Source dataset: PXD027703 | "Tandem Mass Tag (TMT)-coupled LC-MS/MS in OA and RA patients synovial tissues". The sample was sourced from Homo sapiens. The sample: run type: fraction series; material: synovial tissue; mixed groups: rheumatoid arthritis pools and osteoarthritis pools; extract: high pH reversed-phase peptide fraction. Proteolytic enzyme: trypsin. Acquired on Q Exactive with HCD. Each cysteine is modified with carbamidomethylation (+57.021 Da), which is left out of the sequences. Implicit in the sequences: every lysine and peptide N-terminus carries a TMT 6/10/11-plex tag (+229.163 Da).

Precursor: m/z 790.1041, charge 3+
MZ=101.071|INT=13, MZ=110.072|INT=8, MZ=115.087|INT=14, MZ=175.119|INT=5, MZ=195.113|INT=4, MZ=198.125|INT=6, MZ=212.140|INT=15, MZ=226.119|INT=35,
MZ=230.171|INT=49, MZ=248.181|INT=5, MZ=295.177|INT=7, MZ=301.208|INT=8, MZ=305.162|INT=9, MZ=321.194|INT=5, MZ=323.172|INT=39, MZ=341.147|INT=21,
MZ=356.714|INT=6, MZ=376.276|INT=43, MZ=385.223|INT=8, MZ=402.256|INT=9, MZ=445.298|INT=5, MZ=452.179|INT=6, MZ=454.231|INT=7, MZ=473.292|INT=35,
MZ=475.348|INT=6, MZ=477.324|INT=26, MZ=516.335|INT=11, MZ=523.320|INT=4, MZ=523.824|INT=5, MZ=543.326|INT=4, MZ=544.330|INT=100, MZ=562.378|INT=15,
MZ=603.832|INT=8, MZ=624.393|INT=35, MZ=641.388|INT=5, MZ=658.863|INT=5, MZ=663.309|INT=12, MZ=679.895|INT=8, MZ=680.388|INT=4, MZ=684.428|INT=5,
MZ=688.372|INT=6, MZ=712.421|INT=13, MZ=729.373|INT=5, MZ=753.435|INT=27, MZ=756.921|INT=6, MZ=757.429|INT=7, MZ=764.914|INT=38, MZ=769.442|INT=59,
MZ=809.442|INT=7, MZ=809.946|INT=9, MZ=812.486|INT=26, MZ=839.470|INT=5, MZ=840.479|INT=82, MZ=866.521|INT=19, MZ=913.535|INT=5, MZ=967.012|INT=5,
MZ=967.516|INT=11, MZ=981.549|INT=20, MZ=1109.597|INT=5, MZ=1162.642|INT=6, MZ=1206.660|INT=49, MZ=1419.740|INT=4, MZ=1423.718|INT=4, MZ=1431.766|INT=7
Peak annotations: imm. Q (101.071); int PP (195.113); int PQ-CO (198.125); int PQ (226.119); whole tag (230.171); b1 (301.208); int PPQ (323.172); int PQD (341.147); y1 (376.276); b2 (402.256); a3 (445.298); int PQDL (454.231); b3 (473.292); y2 (477.324); a4 (516.335); b4 (544.330); y8²⁺ (603.832); y3 (624.393); b5 (641.388); y9-H2O²⁺ (658.863); int PPQPQD (663.309); a6 (684.428); b6 (712.421); y4 (753.435); y11²⁺ (764.914); b7 (769.442); a8 (812.486); b8 (840.479); y5 (866.521); y6 (981.549); y7 (1109.597); b11 (1162.642); y8 (1206.660); y10 (1431.766)
Assignment: ATAAPAGAPPQPQDLEFTK [0.99]
Calculated mass: 2367.2840 Da | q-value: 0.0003